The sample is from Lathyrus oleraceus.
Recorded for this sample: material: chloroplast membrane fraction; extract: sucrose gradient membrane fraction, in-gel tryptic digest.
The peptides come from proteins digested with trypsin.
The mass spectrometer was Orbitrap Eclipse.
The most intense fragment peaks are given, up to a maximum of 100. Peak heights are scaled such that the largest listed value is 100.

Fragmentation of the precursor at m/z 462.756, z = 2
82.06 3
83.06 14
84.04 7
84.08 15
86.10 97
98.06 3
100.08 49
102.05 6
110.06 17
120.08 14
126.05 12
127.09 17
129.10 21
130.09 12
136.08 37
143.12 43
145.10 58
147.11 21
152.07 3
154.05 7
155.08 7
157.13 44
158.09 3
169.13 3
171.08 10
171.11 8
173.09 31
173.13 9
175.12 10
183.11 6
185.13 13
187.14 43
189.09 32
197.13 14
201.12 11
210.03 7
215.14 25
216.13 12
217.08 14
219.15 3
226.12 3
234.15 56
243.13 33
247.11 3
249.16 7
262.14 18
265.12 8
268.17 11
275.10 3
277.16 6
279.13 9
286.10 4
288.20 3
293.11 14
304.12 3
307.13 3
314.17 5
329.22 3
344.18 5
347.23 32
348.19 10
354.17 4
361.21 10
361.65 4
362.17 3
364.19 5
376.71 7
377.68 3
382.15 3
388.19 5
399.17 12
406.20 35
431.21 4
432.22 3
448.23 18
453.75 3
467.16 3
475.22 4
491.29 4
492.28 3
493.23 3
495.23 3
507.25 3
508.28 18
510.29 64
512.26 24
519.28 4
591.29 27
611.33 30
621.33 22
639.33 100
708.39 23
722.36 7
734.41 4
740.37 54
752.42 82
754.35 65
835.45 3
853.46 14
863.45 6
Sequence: ATIEYLSK
Estimated confidence: secure, 99%
Chemical formula: C42H69N9O14 | Monoisotopic mass: 923.4964 Da | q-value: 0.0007 | From protein: Preprotein translocase subunit scy2 (KIW84_032227, A0A9D5AWC1) | Protein's organism: Pisum sativum | Precursor neutral mass: 923.497 Da | Residues the ladder does not order: none
Peak annotations:
  84.04 E-H2O immonium
  84.08 K-NH3 immonium
  86.10 L/I immonium
  102.05 E immonium
  129.10 y1-H2O
  130.09 y1-NH3
  136.08 Y immonium
  145.10 a2
  147.11 y1
  155.08 b2-H2O
  173.09 b2
  173.13 internal LS-CO
  183.11 internal LS-H2O
  187.14 internal TI-CO
  197.13 internal TI-H2O
  201.12 internal LS
  215.14 internal TI
  216.13 y2-H2O
  234.15 y2
  243.13 internal IE
  249.16 internal YL-CO
  265.12 internal EY-CO
  268.17 b3-H2O
  275.10 internal EY-H2O
  277.16 internal YL
  293.11 internal EY
  329.22 y3-H2O
  344.18 internal TIE
  347.23 y3
  364.19 internal YLS
  376.71 y6(2+)
  388.19 internal IEY-H2O
  406.20 internal IEY
  453.75 precursor-H2O(2+)
  492.28 y4-H2O
  493.23 internal EYLS
  507.25 internal TIEY
  510.29 y4
  519.28 internal IEYL
  621.33 y5-H2O
  639.33 y5
  734.41 y6-H2O
  752.42 y6
  835.45 y7-H2O
  853.46 y7
Likely interfering peptide: SESIFVDK, charge 2, m/z 462.74; its peaks: b2 217.08, y2 262.14, b3 304.12, y3 361.21, y4 508.28, y6 708.39